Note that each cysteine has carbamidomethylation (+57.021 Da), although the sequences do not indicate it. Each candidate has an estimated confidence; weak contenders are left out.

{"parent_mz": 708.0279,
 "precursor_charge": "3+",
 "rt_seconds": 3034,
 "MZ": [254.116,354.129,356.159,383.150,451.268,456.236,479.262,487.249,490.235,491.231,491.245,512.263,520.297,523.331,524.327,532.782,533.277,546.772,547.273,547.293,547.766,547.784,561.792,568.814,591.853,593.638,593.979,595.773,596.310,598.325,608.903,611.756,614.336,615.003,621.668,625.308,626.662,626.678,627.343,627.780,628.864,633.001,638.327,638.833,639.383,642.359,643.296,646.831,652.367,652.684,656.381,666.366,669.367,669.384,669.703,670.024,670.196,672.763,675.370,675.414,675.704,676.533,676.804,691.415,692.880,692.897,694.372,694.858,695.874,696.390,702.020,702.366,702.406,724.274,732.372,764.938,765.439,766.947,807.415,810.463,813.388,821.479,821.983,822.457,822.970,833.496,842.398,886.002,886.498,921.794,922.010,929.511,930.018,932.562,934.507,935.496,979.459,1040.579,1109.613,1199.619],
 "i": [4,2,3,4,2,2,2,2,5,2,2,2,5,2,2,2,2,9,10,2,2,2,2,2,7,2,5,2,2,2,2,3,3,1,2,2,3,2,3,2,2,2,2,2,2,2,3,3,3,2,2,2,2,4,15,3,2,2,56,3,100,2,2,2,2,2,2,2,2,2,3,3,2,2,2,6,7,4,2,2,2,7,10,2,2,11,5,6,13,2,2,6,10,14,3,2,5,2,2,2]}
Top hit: S(ph)PSELFAQHIVTIVHHVK (prob. 0.98)
Calculated mass: 2121.0772 Da | Precursor mass error: -7.2 ppm | Share of listed intensity explained: 65% | Cleavages seen: 11 of 17 | Organism: Homo sapiens
Fragment matches:
- 520.297: y4
- 833.496: y7
- 932.562: y8
- 523.331: y9 2+
- 591.853: y10 2+
- 691.415: y12 2+
- 764.938: y13 2+
- 821.479: y14 2+
- 886.002: y15 2+
- 929.511: y16 2+
- 652.367: y17 3+
- 595.773: b10 2+
- 254.116: b3-H3PO4
- 383.150: b4-H3PO4
- 643.296: b6-H3PO4
- 842.398: b8-H3PO4
- 979.459: b9-H3PO4
- 490.235: b9-H3PO4 2+
- 546.772: b10-H3PO4 2+
- 596.310: b11-H3PO4 2+
- 646.831: b12-H3PO4 2+
- 675.370: p-H3PO4 3+
- 702.020: p-H2O 3+
- 702.366: p-NH3 3+
- 451.268: int(HIVT)
- 547.273: b10-H3PO4 2+ 13C
- 675.704: p-H3PO4 3+ 13C
- 765.439: y13 2+ 13C
- 821.983: y14 2+ 13C
- 930.018: y16 2+ 13C

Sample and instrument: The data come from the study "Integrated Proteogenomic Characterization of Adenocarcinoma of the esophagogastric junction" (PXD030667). The sample was prepared from Homo sapiens. The digestion used trypsin. Spectra from autoflex.